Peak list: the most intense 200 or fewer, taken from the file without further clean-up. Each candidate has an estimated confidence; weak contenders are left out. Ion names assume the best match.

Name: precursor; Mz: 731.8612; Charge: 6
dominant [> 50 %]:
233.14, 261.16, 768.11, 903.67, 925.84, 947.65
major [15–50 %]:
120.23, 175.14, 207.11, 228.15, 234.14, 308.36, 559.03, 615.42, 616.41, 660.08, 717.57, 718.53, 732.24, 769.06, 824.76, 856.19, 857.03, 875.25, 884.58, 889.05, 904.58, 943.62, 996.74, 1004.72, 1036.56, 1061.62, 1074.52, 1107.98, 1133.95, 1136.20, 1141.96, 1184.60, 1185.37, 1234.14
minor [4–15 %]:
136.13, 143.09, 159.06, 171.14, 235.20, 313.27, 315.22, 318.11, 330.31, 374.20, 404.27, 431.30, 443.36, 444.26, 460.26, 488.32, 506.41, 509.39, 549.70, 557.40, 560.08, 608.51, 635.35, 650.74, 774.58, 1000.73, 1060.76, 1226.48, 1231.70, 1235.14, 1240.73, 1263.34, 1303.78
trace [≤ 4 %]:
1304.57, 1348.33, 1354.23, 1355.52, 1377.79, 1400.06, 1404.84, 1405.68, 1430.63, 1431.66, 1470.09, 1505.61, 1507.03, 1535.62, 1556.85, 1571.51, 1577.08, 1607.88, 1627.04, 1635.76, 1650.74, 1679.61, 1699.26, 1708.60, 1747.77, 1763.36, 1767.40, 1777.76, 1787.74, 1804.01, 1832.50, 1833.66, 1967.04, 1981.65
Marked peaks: 175.14 is y1 +R | 404.27 is y3 +TK | 615.42 is y5 +PN | 308.36 is y5 2+ | 509.39 is y8 2+ +MRD | 559.03 is y9 2+ +V | 608.51 is y10 2+ +V | 660.08 is y11 2+ +C | 717.57 is y12 2+ +D | 768.11 is y13 2+ +T | 824.76 is y14 2+ +L | 903.67 is y16 2+ +GT | 1074.52 is y27 3+ | 1107.98 is y28 3+ +T | 1141.96 is y29 3+ +T | 1184.60 is y30 3+ +E | 261.16 is b2 +LF | 374.20 is b3 +I | 431.30 is b4 +G | 488.32 is b5 +G | 1133.95 is b20 2+ | 1404.84 is b37 3+ | 233.14 is a2 | 460.26 is a5 | 875.25 is y15 2+ or b16-H2O 2+ | 1060.76 is y18 2+ or b19-H2O 2+ | 120.23 is imm F | 159.06 is imm W | 616.41 is y5 iso1
Sequence: LFIGGLSFETTDESLRSHFEQWGTLTDCVVMRDPNTKR
How sure: confident
Formula: C192H297N53O61S2
Mass error: +0.6 ppm
Matched intensity: 48%
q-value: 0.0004
Protein: Heterogeneous nuclear ribonucleoprotein A1 (Hnrnpa1, P49312)
Residues: 16-53
Order not shown by the fragments: L1-F2, L6-F8, D12-E20, Q21-W22, G23-T24, M31-D33, P34-N35, T36-K37

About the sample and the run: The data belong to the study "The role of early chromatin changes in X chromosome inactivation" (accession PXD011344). The sample was taken from Mus musculus. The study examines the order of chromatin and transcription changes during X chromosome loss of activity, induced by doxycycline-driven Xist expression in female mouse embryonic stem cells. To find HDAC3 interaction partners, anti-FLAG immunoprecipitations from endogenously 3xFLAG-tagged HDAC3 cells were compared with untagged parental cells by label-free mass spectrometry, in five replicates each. Sample conditions: strain: TX1072 female embryonic stem cell line or derived clone; material: embryonic stem cell nuclear extract; extract: anti-FLAG immunoprecipitation, on-bead digest. Protein digestion was performed with trypsin. Acquired on Orbitrap Fusion with HCD. MS2 resolution: low (0.5 m/z tolerance).